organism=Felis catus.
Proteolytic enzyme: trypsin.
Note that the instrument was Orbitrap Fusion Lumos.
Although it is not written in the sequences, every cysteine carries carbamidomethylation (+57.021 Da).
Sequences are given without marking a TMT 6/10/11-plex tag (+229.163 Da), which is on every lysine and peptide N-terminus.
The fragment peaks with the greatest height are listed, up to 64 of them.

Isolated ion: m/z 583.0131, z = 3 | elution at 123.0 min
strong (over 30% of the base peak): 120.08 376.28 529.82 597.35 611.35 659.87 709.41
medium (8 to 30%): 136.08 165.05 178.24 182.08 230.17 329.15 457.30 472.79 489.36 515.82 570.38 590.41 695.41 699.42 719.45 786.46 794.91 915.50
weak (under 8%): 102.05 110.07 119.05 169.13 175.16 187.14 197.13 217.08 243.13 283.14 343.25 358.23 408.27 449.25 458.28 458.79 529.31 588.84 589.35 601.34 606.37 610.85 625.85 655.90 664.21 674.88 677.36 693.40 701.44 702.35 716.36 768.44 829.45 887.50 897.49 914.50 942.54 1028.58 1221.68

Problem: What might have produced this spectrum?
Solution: {"QVLESELETLK": "firm"}

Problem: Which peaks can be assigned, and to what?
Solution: {"376.28": "y1", "489.36": "y2", "590.41": "y3", "719.45": "y4", "695.41": "y10²⁺", "358.23": "b1", "457.30": "b2", "570.38": "b3", "699.42": "b4", "786.46": "b5", "915.50": "b6", "1028.58": "b7", "701.44": "y4-H2O", "768.44": "b5-H2O", "897.49": "b6-H2O", "887.50": "a6", "102.05": "E immonium", "230.17": "tag ion"}

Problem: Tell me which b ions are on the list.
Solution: b1, b2, b3, b4, b5, b6 and b7.